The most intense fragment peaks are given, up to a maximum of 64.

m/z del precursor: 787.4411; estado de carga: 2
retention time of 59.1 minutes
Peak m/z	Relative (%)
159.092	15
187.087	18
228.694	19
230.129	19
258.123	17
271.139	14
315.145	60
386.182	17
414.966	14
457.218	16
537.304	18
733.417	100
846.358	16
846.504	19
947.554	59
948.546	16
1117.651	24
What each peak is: 159.092 is imm. W, 230.129 is a2, 258.123 is b2, 271.139 is int GAAA, 315.145 is b3, 386.182 is b4, 457.218 is b5, 537.304 is y5, 733.417 is y7, 846.504 is y8, 947.554 is y9, 1117.651 is y11
Matches:
  AWGAAAVTLPVGGLYK (0.99)
Modified residues: none; Monoisotopic mass: 1572.8664 Da; Precursor mass error: +0.8 ppm; Explained intensity: 82%; Bond coverage: 8 of 15; Organism: Caulobacter vibrioides; Precursor neutral mass: 1572.868 Da; Residues the ladder does not order: A1-W2, A6-V7, P10-V11, G12-K16

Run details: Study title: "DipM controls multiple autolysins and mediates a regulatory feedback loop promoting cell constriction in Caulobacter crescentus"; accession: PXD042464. The sample was sourced from Caulobacter vibrioides. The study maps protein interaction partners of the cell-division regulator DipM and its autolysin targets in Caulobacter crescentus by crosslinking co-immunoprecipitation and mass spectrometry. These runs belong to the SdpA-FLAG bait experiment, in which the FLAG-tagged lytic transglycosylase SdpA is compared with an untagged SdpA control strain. Sample conditions: strain: NA1000 derivative; material: cells; extract: anti-FLAG co-immunoprecipitation after formaldehyde crosslinking. Enzyme used for proteolysis: trypsin. Measured on Q Exactive Plus (HCD).